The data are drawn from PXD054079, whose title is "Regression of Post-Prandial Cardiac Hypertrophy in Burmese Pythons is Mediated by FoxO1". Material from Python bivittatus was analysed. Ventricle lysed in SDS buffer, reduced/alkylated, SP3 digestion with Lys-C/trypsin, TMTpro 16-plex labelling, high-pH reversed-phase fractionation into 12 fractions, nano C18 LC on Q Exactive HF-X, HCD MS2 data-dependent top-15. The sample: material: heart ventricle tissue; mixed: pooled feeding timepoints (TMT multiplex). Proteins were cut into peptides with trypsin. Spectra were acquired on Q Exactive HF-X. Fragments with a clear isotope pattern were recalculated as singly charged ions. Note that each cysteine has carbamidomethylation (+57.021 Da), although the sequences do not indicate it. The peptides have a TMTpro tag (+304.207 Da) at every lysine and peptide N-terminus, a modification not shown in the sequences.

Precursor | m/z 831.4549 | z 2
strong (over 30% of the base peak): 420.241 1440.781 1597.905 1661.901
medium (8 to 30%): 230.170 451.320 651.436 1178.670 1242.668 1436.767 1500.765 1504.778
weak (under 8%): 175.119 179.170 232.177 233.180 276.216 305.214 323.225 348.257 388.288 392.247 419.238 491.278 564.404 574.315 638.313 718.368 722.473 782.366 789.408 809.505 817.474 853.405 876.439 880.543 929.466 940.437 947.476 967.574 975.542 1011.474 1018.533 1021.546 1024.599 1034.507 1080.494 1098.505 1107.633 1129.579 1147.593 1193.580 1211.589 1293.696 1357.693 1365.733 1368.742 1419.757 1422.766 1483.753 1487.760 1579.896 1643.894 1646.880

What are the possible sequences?
N(deam)AM(ox)GSASASIK
Estimated confidence: confident
Competing matches: none

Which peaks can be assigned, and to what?
305.21 is cleaved tag | 392.25 is a1 | 420.24 is b1 | 451.32 is y1 | 491.28 is b2 | 564.40 is y2 | 574.32 is b3-64 | 638.31 is b3 | 651.44 is y3 | 718.37 is b5-64 | 722.47 is y4 | 782.37 is b5 | 789.41 is b6-64 | 809.51 is y5 | 853.41 is b6 | 876.44 is b7-64 | 880.54 is y6 | 940.44 is b7 | 947.48 is b8-64 | 967.57 is y7 | 1011.47 is b8 | 1024.60 is y8 | 1034.51 is b9-64 | 1080.49 is b9-18 | 1098.51 is b9 | 1107.63 is y9-64 | 1147.59 is b10-64 | 1178.67 is y10-64 | 1193.58 is b10-18 | 1211.59 is b10 | 1242.67 is y10 | 1661.90 is parent

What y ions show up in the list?
y1, y2, y3, y4, y5, y6, y7, y8 and y10.